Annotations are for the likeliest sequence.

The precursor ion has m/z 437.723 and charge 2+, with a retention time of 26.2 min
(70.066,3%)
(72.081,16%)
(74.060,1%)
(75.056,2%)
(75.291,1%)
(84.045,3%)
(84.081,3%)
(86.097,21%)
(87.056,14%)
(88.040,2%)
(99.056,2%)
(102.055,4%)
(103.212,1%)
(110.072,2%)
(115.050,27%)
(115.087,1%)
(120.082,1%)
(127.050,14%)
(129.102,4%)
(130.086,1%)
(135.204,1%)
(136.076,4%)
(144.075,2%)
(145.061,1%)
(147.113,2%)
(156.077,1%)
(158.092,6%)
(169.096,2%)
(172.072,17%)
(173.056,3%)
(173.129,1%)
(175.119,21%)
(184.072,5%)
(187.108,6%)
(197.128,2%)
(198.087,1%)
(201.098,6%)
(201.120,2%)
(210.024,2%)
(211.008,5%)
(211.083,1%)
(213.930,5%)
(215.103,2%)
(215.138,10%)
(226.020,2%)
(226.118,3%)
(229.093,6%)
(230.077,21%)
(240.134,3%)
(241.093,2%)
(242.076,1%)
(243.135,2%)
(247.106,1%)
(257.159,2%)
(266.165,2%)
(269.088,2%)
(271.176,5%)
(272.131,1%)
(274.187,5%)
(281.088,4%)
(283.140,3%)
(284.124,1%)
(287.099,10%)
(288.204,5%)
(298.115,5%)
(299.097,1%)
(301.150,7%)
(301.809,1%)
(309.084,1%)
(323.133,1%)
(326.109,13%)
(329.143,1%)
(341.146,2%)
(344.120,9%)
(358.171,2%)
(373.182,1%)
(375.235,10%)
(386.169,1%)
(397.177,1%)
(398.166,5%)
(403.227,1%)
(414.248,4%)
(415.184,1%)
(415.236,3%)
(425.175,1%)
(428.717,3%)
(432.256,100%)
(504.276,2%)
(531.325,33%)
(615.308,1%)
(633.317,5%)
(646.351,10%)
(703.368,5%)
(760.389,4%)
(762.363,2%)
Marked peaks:
y1	175.119
y2	288.204
y3	375.235
y4	432.256
y5	531.325
y5^2	266.165
y6	646.351
y7	703.368
y8	760.389
b2	115.050
b3	172.072
b4	229.093
b5	344.120
y1-NH3	158.092
y2-NH3	271.176
y4-H2O	414.248
y5-H2O^2	257.159
b4-H2O	211.083
b5-H2O	326.109
b6-H2O	425.175
a2	87.056
a3	144.075
a4	201.098
parent-H2O^2	428.717
internal-GS-H2O	127.050
internal-GS	145.061
internal-GD	173.056
internal-DV-CO	187.108
internal-DV	215.103
internal-GGD	230.077
internal-GGGD	287.099
internal-GGDV	329.143
imm V	72.081
imm L/I	86.097
imm D	88.040
ID: GGGGDVGSLR
Match probability: 99%
Mods: none
Matched intensity: 73%
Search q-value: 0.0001
Measured neutral mass: 873.431 Da
Order not fixed by the main ion series: none

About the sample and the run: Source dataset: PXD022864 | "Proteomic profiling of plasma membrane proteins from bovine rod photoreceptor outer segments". The study's record names Bos taurus and Mus musculus. Sample conditions: material: retina serial section; section number: 6. Protease: trypsin. Precursors were fragmented using HCD; instrument: Q Exactive HF.